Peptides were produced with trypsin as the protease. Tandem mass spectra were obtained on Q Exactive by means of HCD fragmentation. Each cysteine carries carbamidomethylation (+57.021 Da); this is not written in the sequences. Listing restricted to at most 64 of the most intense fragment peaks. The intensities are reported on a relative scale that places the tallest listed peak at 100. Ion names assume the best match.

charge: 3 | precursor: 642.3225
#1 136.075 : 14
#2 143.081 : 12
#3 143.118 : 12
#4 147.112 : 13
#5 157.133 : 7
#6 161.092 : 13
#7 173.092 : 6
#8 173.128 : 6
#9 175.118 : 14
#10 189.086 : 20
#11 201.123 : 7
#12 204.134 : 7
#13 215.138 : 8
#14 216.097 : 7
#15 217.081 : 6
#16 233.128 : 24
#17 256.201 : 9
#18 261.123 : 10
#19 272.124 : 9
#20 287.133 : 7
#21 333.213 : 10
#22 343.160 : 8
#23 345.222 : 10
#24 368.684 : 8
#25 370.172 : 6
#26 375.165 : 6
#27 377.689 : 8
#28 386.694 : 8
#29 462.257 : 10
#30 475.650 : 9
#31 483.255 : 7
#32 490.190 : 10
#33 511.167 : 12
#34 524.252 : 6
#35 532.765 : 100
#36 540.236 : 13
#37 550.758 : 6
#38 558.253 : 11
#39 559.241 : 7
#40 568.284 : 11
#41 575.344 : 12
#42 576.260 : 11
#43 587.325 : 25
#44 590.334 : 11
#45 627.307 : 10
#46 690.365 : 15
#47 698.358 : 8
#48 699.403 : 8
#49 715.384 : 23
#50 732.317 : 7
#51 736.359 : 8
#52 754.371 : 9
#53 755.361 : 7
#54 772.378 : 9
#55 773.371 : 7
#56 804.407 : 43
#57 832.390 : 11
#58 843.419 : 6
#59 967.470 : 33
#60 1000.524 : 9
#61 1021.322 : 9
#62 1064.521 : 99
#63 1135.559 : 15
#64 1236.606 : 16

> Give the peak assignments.
m/z 147.112: y1
m/z 333.213: y3
m/z 462.257: y4
m/z 690.365: y6
m/z 804.407: y7
m/z 967.470: y8
m/z 1064.521: y9
m/z 532.765: y9²⁺
m/z 1135.559: y10
m/z 568.284: y10²⁺
m/z 1236.606: y11
m/z 189.086: b2
m/z 576.260: b6
m/z 524.252: y9-NH3²⁺
m/z 272.124: b3-H2O
m/z 343.160: b4-H2O
m/z 558.253: b6-H2O
m/z 772.378: b8-H2O
m/z 773.371: b8-NH3
m/z 843.419: b9-H2O
m/z 161.092: a2
m/z 173.092: internal TA
m/z 215.138: internal TL
m/z 216.097: internal NT
m/z 217.081: internal ES
m/z 233.128: internal PY-CO
m/z 261.123: internal PY
m/z 287.133: internal TAN
m/z 375.165: internal PYN
m/z 490.190: internal PYND
m/z 732.317: internal PYNDLE
m/z 136.075: immonium Y

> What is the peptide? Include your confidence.
STTANTLTAPYNDLESVK
Assignment confidence: high, 99%
Other candidates: none found

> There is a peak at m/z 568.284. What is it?
m/z 568.284 is due to y10²⁺, that is, the last 10 residues (APYNDLESVK), charge 2+.

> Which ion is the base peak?
The identity of the m/z 532.765 peak is y9²⁺: the last 9 residues (PYNDLESVK), charge 2+.